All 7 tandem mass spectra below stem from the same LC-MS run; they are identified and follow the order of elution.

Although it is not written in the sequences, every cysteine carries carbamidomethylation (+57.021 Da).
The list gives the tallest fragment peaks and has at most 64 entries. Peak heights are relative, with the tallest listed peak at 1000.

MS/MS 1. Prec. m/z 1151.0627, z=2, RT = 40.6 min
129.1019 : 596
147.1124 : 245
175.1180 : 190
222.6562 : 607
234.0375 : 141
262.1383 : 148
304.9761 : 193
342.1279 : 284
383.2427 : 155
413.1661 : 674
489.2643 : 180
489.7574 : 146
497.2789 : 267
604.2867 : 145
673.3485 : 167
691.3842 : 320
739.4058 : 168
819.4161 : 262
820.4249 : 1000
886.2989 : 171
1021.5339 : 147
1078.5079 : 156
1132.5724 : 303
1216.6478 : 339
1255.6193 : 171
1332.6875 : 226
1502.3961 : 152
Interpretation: RKPDLENVSSEGGGGTLDNLDK (confidence 90%)
Chemical formula: C94H157N29O38
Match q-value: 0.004
Organism: Mus musculus
Assigned peaks: 129.10 [y1-H2O]; 147.11 [y1]; 262.14 [y2]; 489.26 [y4]; 497.28 [b4]; 604.29 [y5]; 739.41 [b6]; 1021.53 [b9-H2O]; 1255.62 [b11]

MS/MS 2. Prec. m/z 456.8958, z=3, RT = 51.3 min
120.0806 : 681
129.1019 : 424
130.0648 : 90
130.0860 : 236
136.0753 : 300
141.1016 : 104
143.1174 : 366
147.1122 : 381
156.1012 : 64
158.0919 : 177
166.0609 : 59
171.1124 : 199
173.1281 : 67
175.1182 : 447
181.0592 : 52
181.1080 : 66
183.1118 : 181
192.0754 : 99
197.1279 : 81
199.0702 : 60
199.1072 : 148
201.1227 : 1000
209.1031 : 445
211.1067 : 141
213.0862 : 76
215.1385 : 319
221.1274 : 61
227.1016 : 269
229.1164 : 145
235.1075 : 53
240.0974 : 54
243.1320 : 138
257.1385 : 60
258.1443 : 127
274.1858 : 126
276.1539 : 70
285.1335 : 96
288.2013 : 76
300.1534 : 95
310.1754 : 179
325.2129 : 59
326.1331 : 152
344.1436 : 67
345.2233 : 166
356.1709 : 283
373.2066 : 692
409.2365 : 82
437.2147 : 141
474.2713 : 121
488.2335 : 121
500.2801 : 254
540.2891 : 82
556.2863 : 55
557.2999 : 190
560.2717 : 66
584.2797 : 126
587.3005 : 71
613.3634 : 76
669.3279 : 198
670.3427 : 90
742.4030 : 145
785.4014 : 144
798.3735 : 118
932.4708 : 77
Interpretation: DLAHFPTVDPEK (confidence 99%)
Chemical formula: C62H93N15O20
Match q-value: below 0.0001
Organism: Mus musculus
Assigned peaks: 120.08 [imm(F)]; 129.10 [y1-H2O]; 130.09 [y1-NH3]; 147.11 [y1]; 201.12 [a2]; 211.11 [b2-H2O]; 229.12 [b2]; 258.14 [y2-H2O]; 276.15 [y2]; 300.15 [b3]; 356.17 [internal AHF]; 373.21 [y3]; 437.21 [b4]; 488.23 [y4]; 556.29 [a5]; 584.28 [b5]; 587.30 [y5]; 670.34 [y6-H2O]; 785.40 [y7]; 932.47 [y8]

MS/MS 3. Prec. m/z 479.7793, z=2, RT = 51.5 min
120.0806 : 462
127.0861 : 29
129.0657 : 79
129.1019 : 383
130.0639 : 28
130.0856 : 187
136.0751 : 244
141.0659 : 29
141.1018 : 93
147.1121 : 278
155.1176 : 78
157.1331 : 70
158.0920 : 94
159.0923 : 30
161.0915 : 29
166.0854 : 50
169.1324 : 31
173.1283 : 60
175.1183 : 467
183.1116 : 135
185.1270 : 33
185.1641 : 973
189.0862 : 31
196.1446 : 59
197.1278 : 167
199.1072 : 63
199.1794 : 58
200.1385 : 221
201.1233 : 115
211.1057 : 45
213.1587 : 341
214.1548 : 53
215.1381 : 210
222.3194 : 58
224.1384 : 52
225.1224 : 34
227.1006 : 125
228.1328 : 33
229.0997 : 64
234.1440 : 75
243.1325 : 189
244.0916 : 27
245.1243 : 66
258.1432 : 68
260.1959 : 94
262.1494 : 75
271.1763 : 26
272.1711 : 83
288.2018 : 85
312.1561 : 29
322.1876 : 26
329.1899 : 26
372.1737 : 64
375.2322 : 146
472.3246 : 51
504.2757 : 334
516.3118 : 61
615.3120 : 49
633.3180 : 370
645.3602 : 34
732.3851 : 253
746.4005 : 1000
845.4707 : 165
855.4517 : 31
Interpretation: LVLEELSR (confidence 99%)
Chemical formula: C42H75N11O14
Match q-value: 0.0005
Organism: Mus musculus
Assigned peaks: 158.09 [y1-NH3]; 173.13 [internal LS-CO]; 175.12 [y1]; 183.11 [internal LS-H2O]; 185.16 [a2]; 201.12 [internal LS]; 213.16 [b2]; 215.14 [internal LE-CO]; 225.12 [internal LE-H2O]; 243.13 [internal LE]; 245.12 [y2-NH3]; 262.15 [y2]; 372.17 [internal LEE]; 375.23 [y3]; 504.28 [y4]; 615.31 [y5-H2O]; 633.32 [y5]; 746.40 [y6]; 845.47 [y7]

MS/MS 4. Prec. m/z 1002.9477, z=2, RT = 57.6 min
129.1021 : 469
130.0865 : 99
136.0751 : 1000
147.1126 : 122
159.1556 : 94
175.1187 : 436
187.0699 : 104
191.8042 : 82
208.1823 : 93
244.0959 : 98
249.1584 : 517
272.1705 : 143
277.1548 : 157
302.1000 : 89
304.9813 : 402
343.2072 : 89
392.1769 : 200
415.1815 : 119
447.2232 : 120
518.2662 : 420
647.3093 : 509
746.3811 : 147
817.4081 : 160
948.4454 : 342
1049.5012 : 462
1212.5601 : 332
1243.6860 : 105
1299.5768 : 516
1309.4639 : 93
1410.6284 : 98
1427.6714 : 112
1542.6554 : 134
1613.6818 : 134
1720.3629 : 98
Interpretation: YLDADQSYTMAVEAGQSR (confidence 99%)
Chemical formula: C84H129N23O32S
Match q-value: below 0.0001
Organism: Mus musculus
Assigned peaks: 136.08 [imm(Y)]; 175.12 [y1]; 187.07 [internal DA]; 249.16 [a2]; 277.15 [b2]; 392.18 [b3]; 415.18 [internal LDAD]; 447.22 [y4]; 518.27 [y5]; 647.31 [y6]; 746.38 [y7]; 817.41 [y8]; 948.45 [y9]; 1049.50 [y10]; 1212.56 [y11]; 1299.58 [y12]; 1410.63 [y13-NH3]; 1427.67 [y13]; 1542.66 [y14]

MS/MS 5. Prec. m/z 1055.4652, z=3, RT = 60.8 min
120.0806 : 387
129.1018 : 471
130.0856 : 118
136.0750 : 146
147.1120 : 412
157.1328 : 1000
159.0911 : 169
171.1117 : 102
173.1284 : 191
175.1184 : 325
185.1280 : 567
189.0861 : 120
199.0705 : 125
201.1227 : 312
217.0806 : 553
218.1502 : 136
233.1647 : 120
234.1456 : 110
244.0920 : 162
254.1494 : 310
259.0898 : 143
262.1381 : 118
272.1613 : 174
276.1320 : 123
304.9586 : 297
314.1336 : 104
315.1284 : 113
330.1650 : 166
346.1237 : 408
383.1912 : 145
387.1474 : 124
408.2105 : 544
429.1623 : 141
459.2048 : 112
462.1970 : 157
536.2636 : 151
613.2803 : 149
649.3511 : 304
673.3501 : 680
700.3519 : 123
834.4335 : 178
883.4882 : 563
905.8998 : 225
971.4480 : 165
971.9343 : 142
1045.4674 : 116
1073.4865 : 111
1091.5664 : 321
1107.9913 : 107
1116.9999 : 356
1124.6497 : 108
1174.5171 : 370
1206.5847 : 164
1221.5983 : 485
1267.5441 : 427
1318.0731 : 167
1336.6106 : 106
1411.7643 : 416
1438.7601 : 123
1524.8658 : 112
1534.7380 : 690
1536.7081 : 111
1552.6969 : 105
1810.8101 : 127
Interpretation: ALSEETWDSGFMGNSSSTADKENALQSSSK (confidence 99%)
Chemical formula: C130H202N36O54S
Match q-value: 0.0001
Organism: Mus musculus
Assigned peaks: 120.08 [imm(F)]; 129.10 [y1-H2O]; 130.09 [y1-NH3]; 147.11 [y1]; 157.13 [a2]; 159.09 [imm(W)]; 185.13 [b2]; 189.09 [internal ST]; 199.07 [internal SE-H2O]; 217.08 [internal SE]; 234.15 [y2]; 244.09 [internal EN]; 254.15 [b3-H2O]; 259.09 [internal EE]; 272.16 [b3]; 315.13 [internal ENA]; 346.12 [internal SEE]; 383.19 [b4-H2O]; 408.21 [y4]; 536.26 [y5]; 613.28 [b6-H2O]; 649.35 [y6]; 834.43 [y8]; 971.45 [y19²⁺]; 1073.49 [y21²⁺]; 1091.57 [y10]; 1107.99 [y22-H2O²⁺]; 1117.00 [y22²⁺]; 1174.52 [y23²⁺]; 1206.58 [y11]; 1267.54 [y24²⁺]; 1318.07 [y25²⁺]; 1534.74 [y15-H2O]; 1810.81 [y18]
Looks chimeric with: SIEEQLGTEIKPIPSNIDK (2+, m/z 1056.06): 201.12 [b2]; 262.14 [y2]; 330.17 [b3]; 459.20 [b4]; 673.35 [y6]; 700.35 [b6]; 883.49 [y8]; 1524.87 [y14]

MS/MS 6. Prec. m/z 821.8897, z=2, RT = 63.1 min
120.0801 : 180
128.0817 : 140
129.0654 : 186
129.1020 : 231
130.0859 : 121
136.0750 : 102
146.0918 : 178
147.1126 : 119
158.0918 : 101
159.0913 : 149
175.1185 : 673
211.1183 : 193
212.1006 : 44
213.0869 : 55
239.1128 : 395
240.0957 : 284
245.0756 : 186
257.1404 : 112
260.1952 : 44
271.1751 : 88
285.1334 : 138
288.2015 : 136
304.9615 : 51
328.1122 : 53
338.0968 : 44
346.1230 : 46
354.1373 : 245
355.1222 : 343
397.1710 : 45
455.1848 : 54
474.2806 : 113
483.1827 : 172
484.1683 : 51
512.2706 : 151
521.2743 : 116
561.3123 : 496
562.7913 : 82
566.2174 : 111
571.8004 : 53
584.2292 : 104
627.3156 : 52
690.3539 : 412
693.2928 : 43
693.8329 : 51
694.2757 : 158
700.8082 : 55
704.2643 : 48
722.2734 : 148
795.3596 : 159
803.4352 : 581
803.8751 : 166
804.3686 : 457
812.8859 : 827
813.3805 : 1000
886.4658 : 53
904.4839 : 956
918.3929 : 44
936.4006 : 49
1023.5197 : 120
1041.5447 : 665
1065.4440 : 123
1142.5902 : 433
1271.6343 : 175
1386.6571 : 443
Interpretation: QQDETHTLESWLR (confidence 99%)
Chemical formula: C70H107N21O25
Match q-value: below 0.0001
Organism: Mus musculus
Assigned peaks: 158.09 [y1-NH3]; 159.09 [imm(W)]; 175.12 [y1]; 239.11 [b2-H2O]; 240.10 [b2-NH3]; 245.08 [internal DE]; 271.18 [y2-NH3]; 288.20 [y2]; 328.11 [internal DET-H2O]; 346.12 [internal DET]; 354.14 [b3-H2O]; 355.12 [b3-NH3]; 474.28 [y3]; 483.18 [b4-H2O]; 484.17 [b4-NH3]; 512.27 [y8-H2O²⁺]; 521.27 [y8²⁺]; 561.31 [y4]; 562.79 [y9-H2O²⁺]; 571.80 [y9²⁺]; 584.23 [b5-H2O]; 627.32 [y10-H2O²⁺]; 690.35 [y5]; 693.83 [y11²⁺]; 722.27 [b6-NH3]; 803.44 [y6]; 812.89 [precursor-H2O²⁺]; 813.38 [precursor-NH3²⁺]; 886.47 [y7-H2O]; 904.48 [y7]; 936.40 [b8-NH3]; 1041.54 [y8]; 1065.44 [b9-NH3]; 1142.59 [y9]; 1271.63 [y10]; 1386.66 [y11]

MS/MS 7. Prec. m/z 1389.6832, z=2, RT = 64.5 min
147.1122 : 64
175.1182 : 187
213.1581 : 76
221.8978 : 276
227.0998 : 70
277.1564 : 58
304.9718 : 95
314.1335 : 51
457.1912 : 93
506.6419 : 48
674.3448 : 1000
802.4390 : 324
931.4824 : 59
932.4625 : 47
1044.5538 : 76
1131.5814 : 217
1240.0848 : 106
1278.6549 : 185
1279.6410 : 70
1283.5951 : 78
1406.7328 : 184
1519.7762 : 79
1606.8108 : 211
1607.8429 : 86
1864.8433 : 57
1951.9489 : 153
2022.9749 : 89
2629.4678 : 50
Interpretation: LVSPETEASEESLQFSLEKPTTAER (confidence 99%)
Chemical formula: C119H192N30O46
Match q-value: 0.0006
Assigned peaks: 175.12 [y1]; 213.16 [b2]; 227.10 [internal PE]; 314.13 [internal SPE]; 457.19 [internal PETE]; 674.34 [y6]; 802.44 [y7]; 931.48 [y8]; 1044.55 [y9]; 1131.58 [y10]; 1240.08 [y22²⁺]; 1278.65 [y11]; 1283.60 [y23²⁺]; 1406.73 [y12]; 1519.78 [y13]; 1606.81 [y14]; 1951.95 [y17]; 2022.97 [y18]

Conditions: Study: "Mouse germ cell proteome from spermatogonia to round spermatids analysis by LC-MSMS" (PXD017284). The biological material was derived from Mus musculus. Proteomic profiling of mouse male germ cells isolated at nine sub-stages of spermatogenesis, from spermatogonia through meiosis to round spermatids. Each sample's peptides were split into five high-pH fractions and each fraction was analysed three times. Sample details: material: male germ cells; fraction: fraction 1. Digestion was done with trypsin. Note that the data were acquired on Q Exactive HF with HCD fragmentation.